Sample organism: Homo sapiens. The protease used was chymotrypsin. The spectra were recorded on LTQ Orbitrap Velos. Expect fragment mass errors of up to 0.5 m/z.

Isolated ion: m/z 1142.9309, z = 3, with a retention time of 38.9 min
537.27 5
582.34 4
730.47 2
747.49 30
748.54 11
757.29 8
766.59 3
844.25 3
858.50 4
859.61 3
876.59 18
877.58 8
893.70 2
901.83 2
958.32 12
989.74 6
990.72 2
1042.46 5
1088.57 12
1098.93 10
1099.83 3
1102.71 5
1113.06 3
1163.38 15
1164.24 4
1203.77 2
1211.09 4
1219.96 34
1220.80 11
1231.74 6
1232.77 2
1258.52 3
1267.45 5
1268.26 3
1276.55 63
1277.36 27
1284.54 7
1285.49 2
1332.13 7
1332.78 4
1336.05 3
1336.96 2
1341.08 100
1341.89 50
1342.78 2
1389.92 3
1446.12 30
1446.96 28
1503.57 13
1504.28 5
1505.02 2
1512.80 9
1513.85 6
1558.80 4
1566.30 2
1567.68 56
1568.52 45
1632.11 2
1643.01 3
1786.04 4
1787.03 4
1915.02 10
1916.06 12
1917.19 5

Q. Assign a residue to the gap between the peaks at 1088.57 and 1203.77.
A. A residue mass of 115.03, that of aspartate (D), matches the observed gap of 115.20.

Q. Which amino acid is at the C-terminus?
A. The residue is phenylalanine (F).

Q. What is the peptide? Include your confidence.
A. IAIASTTVETTDPEKEVEPALELLEPIDQKF
Assignment confidence: 0.99
Alternatives: none found

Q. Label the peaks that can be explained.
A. 537.27 is y4; 747.49 is y6; 876.59 is y7; 989.74 is y8; 1102.71 is y9; 1231.74 is y10; 1512.80 is y13; 1088.57 is b11; 1203.77 is b12; 844.25 is b16++; 1786.04 is b17; 893.70 is b17++; 1915.02 is b18; 958.32 is b18++; 1098.93 is b21++; 1163.38 is b22++; 1219.96 is b23++; 1276.55 is b24++; 1341.08 is b25++; 1446.12 is b27++; 1503.57 is b28++; 1567.68 is b29++; 730.47 is y6-NH3; 757.29 is b8 or y13++; 748.54 is y6 iso1; 877.58 is y7 iso1; 990.72 is y8 iso1; 1232.77 is y10 iso1; 1513.85 is y13 iso1; 1787.03 is b17 iso1; 1916.06 is b18 iso1